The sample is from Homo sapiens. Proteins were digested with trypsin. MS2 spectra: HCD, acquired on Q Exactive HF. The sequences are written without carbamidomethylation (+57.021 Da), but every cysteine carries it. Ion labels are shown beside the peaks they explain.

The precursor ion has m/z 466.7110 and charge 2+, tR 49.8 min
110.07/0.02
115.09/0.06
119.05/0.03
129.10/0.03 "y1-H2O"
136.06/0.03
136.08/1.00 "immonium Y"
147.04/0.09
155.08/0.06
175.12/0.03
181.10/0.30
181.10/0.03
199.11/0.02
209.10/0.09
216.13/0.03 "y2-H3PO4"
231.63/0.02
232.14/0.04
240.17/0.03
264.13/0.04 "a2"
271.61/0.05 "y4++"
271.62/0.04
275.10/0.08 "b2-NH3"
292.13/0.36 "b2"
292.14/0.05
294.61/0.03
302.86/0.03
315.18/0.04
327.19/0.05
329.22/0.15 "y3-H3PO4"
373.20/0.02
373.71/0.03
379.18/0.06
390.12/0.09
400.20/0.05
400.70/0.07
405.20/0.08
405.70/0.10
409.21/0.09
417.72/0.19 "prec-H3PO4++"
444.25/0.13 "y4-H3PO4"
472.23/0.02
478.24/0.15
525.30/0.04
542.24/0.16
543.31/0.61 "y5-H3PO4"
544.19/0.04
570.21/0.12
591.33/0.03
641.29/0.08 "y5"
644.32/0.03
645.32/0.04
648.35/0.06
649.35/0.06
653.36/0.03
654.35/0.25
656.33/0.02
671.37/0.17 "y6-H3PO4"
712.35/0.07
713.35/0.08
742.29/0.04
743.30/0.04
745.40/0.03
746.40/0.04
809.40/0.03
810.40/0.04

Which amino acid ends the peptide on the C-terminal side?
Residue: lysine (K).

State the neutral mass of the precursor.
(m/z − 1.00728) × 2 = 931.407 Da.

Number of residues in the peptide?
It contains 7 residues.

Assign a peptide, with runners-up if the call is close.
1. YQVDLS(ph)K - 99%